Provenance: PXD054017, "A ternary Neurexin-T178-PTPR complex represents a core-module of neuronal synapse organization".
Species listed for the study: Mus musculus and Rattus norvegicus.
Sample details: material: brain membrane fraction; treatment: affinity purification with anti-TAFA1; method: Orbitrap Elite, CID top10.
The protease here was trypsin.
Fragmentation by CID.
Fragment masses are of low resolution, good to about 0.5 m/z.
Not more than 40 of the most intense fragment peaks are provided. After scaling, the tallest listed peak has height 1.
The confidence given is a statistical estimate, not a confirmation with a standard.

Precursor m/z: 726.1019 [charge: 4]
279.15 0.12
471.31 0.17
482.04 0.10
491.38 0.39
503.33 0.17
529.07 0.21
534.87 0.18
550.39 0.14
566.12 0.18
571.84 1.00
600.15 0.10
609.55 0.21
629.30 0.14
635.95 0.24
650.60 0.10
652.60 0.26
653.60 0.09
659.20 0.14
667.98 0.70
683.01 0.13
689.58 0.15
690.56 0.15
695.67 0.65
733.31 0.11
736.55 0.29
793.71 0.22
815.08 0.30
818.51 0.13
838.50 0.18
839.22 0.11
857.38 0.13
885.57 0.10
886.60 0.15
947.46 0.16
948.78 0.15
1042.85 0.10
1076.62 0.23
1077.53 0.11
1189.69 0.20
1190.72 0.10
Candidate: RREDSM(+15.99)VDNSQHLQIEELMNALEK [99%]
Precursor mass error: +1.0 ppm | Cleavages seen: 11 of 23 | Precursor neutral mass: 2900.378 Da
Marked peaks: 279.15 = b4++; 491.38 = b12+++; 503.33 = b8++; 529.07 = b13+++; 571.84 = b14+++; 609.55 = b15+++; 652.60 = b16+++; 667.98 = b11++; 695.67 = b17+++; 733.31 = b18+++; 736.55 = b12++; 815.08 = b20+++; 818.51 = y7; 857.38 = b14++; 947.46 = y8; 1042.85 = b17++; 1076.62 = y9; 1077.53 = y9 isotope; 1189.69 = y10; 1190.72 = y10 isotope